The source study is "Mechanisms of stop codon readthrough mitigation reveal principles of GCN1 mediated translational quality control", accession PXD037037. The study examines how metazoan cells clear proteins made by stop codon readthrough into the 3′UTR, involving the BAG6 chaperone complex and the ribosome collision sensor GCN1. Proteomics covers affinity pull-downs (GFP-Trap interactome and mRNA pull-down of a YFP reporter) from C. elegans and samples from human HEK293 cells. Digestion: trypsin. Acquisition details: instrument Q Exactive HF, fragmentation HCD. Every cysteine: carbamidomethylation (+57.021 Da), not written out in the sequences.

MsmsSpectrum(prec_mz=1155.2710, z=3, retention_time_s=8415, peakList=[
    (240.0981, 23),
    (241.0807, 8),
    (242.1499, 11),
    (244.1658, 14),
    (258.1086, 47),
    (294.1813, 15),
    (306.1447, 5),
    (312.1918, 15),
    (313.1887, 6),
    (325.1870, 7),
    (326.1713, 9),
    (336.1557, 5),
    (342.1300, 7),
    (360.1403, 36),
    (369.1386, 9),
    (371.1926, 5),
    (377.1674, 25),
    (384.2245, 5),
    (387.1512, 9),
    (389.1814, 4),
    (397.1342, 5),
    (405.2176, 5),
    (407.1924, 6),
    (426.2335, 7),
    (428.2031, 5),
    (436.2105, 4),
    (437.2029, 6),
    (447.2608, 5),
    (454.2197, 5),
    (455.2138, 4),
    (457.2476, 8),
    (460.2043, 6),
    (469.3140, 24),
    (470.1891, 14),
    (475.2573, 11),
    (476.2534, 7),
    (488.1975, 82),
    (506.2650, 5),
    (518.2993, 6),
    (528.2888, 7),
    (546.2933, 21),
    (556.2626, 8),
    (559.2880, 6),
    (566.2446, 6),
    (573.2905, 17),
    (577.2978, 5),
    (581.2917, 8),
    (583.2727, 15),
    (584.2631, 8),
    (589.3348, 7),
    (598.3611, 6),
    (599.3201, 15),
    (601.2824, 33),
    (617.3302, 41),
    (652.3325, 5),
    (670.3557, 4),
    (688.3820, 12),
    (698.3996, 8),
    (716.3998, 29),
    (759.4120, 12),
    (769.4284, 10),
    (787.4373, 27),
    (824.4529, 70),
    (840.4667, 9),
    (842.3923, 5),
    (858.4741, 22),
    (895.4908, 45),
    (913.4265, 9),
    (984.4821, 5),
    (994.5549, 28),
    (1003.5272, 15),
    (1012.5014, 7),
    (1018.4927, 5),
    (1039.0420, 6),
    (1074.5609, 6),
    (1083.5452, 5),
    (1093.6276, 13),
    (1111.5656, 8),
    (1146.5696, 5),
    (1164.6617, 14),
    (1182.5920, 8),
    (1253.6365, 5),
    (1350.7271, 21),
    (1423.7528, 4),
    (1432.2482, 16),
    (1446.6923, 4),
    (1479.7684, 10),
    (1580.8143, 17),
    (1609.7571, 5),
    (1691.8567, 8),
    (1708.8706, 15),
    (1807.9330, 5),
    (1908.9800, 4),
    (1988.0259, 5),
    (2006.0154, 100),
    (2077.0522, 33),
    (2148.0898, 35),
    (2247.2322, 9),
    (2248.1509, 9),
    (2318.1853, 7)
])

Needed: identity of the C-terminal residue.
K, that is, lysine.

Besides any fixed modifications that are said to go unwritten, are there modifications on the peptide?
No, there is none to report.

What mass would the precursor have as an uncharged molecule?
3462.791 Da, obtained as 3 × (m/z − 1.00728).

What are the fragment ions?
- 244.1658: y2+
- 469.3140: y4+
- 598.3611: y5+
- 824.4529: y7+
- 895.4908: y8+
- 994.5549: y9+
- 1093.6276: y10+
- 1164.6617: y11+
- 1350.7271: y13+
- 1479.7684: y14+
- 1580.8143: y15+
- 1708.8706: y16+
- 1807.9330: y17+
- 1908.9800: y18+
- 2006.0154: y19+
- 1003.5272: y19++
- 2077.0522: y20+
- 1039.0420: y20++
- 2148.0898: y21+
- 1074.5609: y21++
- 2318.1853: y23+
- 1432.2482: y28++
- 360.1403: b3+
- 488.1975: b4+
- 601.2824: b5+
- 1146.5696: b10+
- 1691.8567: y16-NH3+
- 1988.0259: y19-H2O+
- 1423.7528: y28-NH3++
- 342.1300: b3-H2O+
- 470.1891: b4-H2O+
- 583.2727: b5-H2O+
- 584.2631: b5-NH3+
- 460.2043: a4+
- 573.2905: a5+
- 240.0981: int. EQ-H2O
- 242.1499: int. QI
- 258.1086: int. EQ
- 294.1813: int. PLT-H2O
- 306.1447: int. YAA
- 312.1918: int. PLT
- 313.1887: int. AAVA
- 336.1557: int. TYA
- 369.1386: int. EEQ-H2O
- 371.1926: int. EQI
- 387.1512: int. EEQ
- 407.1924: int. TYAA
- 426.2335: int. PTVQ
- 475.2573: int. PLTY
- 546.2933: int. PLTYA
- 581.2917: int. PEEPK
- 617.3302: int. PLTYAA

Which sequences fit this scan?
TEEQIPLTYAAVAAPTVQTEGEAVVAPEEPKPK - near certain, 99%